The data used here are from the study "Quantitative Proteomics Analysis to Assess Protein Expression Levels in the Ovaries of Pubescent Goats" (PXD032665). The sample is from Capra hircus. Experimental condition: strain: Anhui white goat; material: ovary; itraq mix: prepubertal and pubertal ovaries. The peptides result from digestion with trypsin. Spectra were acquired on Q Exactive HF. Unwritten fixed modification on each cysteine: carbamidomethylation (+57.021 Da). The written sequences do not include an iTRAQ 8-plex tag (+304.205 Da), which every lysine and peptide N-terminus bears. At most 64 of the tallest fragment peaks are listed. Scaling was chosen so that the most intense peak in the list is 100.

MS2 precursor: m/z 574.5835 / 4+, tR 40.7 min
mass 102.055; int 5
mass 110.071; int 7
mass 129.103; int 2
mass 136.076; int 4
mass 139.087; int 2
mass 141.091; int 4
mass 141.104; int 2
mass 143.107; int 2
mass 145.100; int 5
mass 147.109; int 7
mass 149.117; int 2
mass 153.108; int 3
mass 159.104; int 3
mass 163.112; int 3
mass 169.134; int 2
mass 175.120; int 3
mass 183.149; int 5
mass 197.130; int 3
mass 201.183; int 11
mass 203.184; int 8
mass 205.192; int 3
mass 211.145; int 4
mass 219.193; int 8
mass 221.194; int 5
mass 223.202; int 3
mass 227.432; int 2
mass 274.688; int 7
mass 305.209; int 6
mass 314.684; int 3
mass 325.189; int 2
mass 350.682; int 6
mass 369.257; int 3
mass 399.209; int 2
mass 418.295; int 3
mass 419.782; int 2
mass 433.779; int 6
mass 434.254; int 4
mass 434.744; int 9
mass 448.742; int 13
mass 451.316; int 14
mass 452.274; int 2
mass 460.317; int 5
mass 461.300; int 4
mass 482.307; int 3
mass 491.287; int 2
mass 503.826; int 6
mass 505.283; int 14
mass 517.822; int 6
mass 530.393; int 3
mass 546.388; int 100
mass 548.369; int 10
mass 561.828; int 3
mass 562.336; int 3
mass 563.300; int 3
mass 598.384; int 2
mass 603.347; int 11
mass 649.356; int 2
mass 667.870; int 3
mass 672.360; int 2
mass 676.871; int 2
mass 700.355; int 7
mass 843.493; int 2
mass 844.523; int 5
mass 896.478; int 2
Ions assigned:
451.316 y1
548.369 y2
274.688 y2 2+
434.254 b1
563.300 b2
700.355 b3
350.682 b3 2+
399.209 b4 2+
896.478 b5
448.742 b5 2+
505.283 b6 2+
561.828 b7 2+
676.871 b9 2+
603.347 b8-H2O 2+
667.870 b9-H2O 2+
672.360 a3
325.189 internal-PLN
102.055 imm. E
110.071 imm. H
Peptide call: EEHPVLLTEAPLNPK (very high, 99%)
PTMs: only the fixed ones
Formula: C90[13C]14H171N25[15N]2O30
Mass error: -2.0 ppm
Matched intensity: 31%
Observed mass: 2294.305 Da
Termini: one end was not made by the enzyme